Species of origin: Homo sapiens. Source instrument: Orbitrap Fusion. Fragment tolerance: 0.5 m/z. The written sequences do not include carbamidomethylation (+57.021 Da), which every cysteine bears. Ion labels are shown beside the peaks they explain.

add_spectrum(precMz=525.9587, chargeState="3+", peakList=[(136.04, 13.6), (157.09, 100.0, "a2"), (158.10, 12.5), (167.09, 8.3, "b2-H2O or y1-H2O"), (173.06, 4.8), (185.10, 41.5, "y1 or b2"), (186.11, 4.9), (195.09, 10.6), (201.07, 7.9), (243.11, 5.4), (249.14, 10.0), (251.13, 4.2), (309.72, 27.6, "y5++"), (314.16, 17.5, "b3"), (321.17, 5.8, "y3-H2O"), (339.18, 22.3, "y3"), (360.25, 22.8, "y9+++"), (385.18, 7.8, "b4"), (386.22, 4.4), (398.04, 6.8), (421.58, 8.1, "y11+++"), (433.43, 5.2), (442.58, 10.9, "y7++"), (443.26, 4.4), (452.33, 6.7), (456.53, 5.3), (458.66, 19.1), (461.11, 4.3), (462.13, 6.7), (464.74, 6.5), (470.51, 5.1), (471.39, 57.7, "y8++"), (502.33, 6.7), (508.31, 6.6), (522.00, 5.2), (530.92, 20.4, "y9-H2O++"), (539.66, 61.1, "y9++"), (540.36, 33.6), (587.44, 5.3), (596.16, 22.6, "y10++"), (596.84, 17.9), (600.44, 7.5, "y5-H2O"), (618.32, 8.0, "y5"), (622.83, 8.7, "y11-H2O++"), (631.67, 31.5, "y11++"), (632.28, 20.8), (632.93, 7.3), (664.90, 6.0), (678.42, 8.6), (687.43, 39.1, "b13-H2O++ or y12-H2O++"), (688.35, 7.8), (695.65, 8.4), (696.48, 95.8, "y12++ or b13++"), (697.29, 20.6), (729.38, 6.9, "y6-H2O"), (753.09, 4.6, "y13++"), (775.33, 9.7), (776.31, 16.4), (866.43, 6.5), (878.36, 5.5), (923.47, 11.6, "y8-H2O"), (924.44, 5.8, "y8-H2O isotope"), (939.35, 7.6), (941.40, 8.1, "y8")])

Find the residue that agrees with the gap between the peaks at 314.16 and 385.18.
Peak-to-peak difference 71.02; matches alanine (A), residue mass 71.04.

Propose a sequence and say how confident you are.
AIEALHGHELR[+10.0083]PGR[+10.0083]
Posterior probability: 99%
Also possible: n/a